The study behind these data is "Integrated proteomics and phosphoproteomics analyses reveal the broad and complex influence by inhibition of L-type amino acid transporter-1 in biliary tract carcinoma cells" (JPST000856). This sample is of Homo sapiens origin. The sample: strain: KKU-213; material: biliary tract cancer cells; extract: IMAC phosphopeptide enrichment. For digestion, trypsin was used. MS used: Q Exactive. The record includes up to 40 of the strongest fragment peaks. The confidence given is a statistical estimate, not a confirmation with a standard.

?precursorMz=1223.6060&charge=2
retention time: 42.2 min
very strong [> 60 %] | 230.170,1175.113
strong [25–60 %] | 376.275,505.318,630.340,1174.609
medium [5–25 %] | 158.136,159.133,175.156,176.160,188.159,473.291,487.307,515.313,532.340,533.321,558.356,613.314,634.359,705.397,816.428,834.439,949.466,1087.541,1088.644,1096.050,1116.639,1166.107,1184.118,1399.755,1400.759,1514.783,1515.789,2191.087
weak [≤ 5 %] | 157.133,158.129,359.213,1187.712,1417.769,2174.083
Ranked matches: {"[+229.1629]-ERDK[+229.1629]EVS[+79.9663]DDEAEEK[+229.1629]": 0.99}
Mods: a TMT 6/10/11-plex tag on the N-terminus, a TMT 6/10/11-plex tag on K4, phosphorylation on S7 and a TMT 6/10/11-plex tag on K14
Molecular formula: C90[13C]12H168N22[15N]3O41P
Calculated monoisotopic mass: 2445.1881 Da
Explained intensity: 61%
Bonds covered: 10 of 13
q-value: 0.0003
Order not shown by the fragments: K4-E5, V6-D8
Annotation: 230.170 = intact tag, 359.213 = b1, 376.275 = y1, 487.307 = y2-H2O, 505.318 = y2, 515.313 = b2, 613.314 = b3-NH3, 630.340 = b3, 634.359 = y3, 705.397 = y4, 816.428 = y5-H2O, 834.439 = y5, 949.466 = y6, 1088.644 = a5, 1116.639 = b5, 1174.609 = parent-H3PO4++, 1399.755 = b8-H3PO4, 1400.759 = b8-H3PO4 M+1, 1514.783 = b9-H3PO4, 1515.789 = b9-H3PO4 M+1